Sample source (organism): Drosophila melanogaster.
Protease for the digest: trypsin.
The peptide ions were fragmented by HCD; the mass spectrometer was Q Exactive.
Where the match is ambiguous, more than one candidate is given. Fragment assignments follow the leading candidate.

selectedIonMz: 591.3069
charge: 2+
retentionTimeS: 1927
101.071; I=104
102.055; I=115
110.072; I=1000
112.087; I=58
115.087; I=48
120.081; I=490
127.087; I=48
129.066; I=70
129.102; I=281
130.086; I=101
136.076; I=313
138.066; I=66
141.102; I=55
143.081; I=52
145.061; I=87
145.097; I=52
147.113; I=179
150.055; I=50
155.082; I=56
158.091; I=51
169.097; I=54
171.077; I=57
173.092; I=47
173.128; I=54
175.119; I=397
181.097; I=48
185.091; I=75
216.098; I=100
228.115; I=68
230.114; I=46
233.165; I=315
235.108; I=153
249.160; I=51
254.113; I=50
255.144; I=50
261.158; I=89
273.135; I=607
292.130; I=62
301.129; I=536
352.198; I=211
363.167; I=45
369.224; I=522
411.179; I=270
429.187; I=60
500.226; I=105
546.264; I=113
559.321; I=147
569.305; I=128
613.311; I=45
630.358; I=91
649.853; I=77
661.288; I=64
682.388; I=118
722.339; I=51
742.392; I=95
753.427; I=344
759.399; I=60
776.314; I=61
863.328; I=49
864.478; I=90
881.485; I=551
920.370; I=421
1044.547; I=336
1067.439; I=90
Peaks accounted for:
  101.071 Imm-Q
  102.055 Imm-E
  110.072 Imm-H
  112.087 Imm-R-NH3
  136.076 Imm-Y
  158.091 y1-NH3
  175.119 y1
  255.144 y2-NH3
  273.135 a2
  292.130 internal-YQ
  301.129 b2
  352.198 y3-NH3
  363.167 internal-YQA
  369.224 y3
  411.179 b3-H2O
  429.187 b3
  500.226 b4
  569.305 y5
  613.311 b5
  682.388 y6
  753.427 y7
  881.485 y8
  1044.547 y9
Suggested sequence: HYQAIAEPPR, firm, 99%
Modifications: none
Chemical formula: C53H80N16O15
Error: +0.3 ppm
Cleavages seen: 7 of 9
From protein: GH11341p (Rpn5, Q9V3Z4)
Location: 245-254
Neutral mass: 1180.599 Da